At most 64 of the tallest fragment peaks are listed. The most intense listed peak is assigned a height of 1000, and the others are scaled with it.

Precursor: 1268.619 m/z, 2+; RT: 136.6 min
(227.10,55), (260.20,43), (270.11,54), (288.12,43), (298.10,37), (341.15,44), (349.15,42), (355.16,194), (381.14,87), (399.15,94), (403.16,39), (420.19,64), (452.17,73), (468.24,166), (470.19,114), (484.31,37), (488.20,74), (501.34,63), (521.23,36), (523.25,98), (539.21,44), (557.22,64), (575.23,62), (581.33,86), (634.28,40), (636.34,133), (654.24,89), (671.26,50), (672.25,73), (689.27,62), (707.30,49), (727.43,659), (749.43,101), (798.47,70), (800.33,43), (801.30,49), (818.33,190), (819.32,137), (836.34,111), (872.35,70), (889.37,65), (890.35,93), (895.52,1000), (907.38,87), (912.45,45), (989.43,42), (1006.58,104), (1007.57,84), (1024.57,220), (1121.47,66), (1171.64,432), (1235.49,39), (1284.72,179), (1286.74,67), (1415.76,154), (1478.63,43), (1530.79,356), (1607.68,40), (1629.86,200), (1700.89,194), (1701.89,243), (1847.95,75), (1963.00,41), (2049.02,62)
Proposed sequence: EADTASNFAVDMIFEPAPEQIIK (confidence 0.99)
Modifications: none; Formula: C113H174N26O38S; Intensity explained: 81%; Protein: ATP synthase gamma chain (atpG, Q6MGM6); Protein's organism: Bdellovibrio bacteriovorus; Order not fixed by the main ion series: E1-A5, P18-E19, Q20-I21, I22-K23
Fragment ions:
227.10	internal EP
260.20	y2
288.12	a3
298.10	b3-H2O
349.15	internal SNF
355.16	internal PEQ
399.15	b4-H2O
420.19	internal ASNF
468.24	internal PEQI
470.19	b5-H2O
484.31	y4-NH3
488.20	b5
501.34	y4
523.25	internal PAPEQ
557.22	b6-H2O
575.23	b6
581.33	internal PEQII
636.34	internal PAPEQI
671.26	b7-H2O
672.25	b7-NH3
689.27	b7
727.43	y6
798.47	y7
818.33	b8-H2O
836.34	b8
889.37	b9-H2O
890.35	b9-NH3
895.52	y8
907.38	b9
1024.57	y9
1121.47	b11
1171.64	y10
1235.49	b12-NH3
1284.72	y11
1415.76	y12
1530.79	y13
1629.86	y14
1700.89	y15
1701.89	y15 M+1
1847.95	y16
2049.02	y18

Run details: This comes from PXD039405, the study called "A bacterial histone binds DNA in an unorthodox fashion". Recorded for this sample: organism: Bdellovibrio bacteriovorus; material: cells; extract: whole cell extract; method: Q Exactive, HCD, 120 min gradient. Proteins were proteolysed with trypsin. The fragments were produced by HCD.